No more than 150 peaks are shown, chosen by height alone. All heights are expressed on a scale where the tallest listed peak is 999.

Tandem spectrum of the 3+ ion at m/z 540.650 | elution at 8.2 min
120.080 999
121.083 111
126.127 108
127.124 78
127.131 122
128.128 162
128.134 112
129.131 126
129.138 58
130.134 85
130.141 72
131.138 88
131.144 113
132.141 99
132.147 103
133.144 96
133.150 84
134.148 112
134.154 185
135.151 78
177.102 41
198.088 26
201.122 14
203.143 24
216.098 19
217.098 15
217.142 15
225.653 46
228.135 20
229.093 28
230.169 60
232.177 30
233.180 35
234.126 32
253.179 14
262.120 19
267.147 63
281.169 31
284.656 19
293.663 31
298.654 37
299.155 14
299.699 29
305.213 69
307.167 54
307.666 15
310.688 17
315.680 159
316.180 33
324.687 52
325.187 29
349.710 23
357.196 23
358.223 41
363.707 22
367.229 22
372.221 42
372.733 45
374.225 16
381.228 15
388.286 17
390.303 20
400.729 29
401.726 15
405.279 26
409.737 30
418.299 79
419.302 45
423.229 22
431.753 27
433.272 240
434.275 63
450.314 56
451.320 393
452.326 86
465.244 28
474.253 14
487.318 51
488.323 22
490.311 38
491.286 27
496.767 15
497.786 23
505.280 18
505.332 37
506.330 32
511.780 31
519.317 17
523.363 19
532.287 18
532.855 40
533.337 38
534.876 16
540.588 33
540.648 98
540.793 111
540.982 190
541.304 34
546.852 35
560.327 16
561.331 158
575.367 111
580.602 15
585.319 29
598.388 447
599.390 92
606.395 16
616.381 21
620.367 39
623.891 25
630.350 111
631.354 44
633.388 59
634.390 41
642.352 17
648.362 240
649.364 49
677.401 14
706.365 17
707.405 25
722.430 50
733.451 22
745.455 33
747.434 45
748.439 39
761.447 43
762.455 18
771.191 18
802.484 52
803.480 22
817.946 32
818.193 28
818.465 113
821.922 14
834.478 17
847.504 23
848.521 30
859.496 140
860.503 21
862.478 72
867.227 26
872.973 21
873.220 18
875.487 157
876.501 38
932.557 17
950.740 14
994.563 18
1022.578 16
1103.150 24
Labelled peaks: 451.320 is y1, 598.388 is y2, 299.699 is y2(2+), 745.455 is y3, 802.484 is y4, 859.496 is y5, 433.272 is b1, 561.331 is b2, 648.362 is b3, 761.447 is b4, 818.465 is b5, 875.487 is b6, 630.350 is b3-H2O, 405.279 is a1, 533.337 is a2, 620.367 is a3, 733.451 is a4, 540.648 is precursor(3+), 198.088 is internal QS-H2O, 201.122 is internal SL, 216.098 is internal QS, 228.135 is internal LGG, 262.120 is internal GGF, 120.080 is imm F, 305.213 is tag ion, 126.127 is reporter ion, 127.124 is reporter ion, 127.131 is reporter ion, 128.128 is reporter ion, 128.134 is reporter ion, 129.131 is reporter ion, 129.138 is reporter ion, 130.134 is reporter ion, 130.141 is reporter ion, 131.138 is reporter ion, 131.144 is reporter ion, 132.141 is reporter ion, 132.147 is reporter ion, 133.144 is reporter ion, 133.150 is reporter ion, 134.148 is reporter ion, 134.154 is reporter ion, 135.151 is reporter ion, 121.083 is imm F 13C, 434.275 is b1 13C, 452.326 is y1 13C, 540.982 is precursor(3+) 13C, 599.390 is y2 13C, 631.354 is b3-H2O 13C, 649.364 is b3 13C, 762.455 is b4 13C, 803.480 is y4 13C, 860.503 is y5 13C
Proposed sequence: (+304.21)-QQSLGGFFK(+304.21) (prob. 0.99)
Theoretical neutral mass: 1618.9328 Da
Matched intensity: 66%
Bonds covered: 8 of 8
Precursor neutral mass: 1618.928 Da

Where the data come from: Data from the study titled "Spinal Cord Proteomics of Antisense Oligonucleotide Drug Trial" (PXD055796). Sample from Homo sapiens. Sample conditions: run type: fraction series; material: spinal cord tissue; extract: high-pH reversed-phase peptide fraction; fraction: 25. The proteins underwent trypsin digestion. Acquisition details: instrument Orbitrap Astral, fragmentation HCD.